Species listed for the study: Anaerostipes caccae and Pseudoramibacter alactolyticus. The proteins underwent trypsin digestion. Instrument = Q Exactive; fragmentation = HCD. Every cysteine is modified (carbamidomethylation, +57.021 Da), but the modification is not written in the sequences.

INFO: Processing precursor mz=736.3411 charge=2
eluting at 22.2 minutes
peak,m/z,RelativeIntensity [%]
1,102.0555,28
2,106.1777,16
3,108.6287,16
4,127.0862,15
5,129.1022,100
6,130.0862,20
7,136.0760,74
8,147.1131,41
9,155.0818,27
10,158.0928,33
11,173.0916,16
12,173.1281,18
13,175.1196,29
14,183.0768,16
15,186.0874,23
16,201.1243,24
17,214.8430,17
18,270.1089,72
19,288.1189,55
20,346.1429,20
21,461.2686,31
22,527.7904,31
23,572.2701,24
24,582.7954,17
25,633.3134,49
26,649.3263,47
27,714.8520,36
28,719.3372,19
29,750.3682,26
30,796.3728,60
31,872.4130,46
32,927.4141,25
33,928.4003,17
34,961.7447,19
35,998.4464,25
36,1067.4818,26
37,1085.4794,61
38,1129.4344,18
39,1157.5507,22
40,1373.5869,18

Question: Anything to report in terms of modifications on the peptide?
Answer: Yes, it has deamidation on N10.

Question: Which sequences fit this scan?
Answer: ADTVSAMYGN[+0.9840]GGTVK (prob. 95%)

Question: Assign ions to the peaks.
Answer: y1-H2O 129.1022, y1-NH3 130.0862, imm Y 136.0760, y1 147.1131, b3-H2O 270.1089, b3 288.1189, y5 461.2686, y7 633.3134, y8 796.3728, y9 927.4141, y10 998.4464, y11-H2O 1067.4818, y11 1085.4794

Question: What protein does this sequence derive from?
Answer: Tail sheath protein subtilisin-like domain-containing protein (ANACAC_00611, B0MAN6, Anaerostipes caccae), residues 56 to 70.

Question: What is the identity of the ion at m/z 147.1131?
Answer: The ion at m/z 147.1131 is y1, corresponding to the last residue (K), charge 1+.

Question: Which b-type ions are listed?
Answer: b3.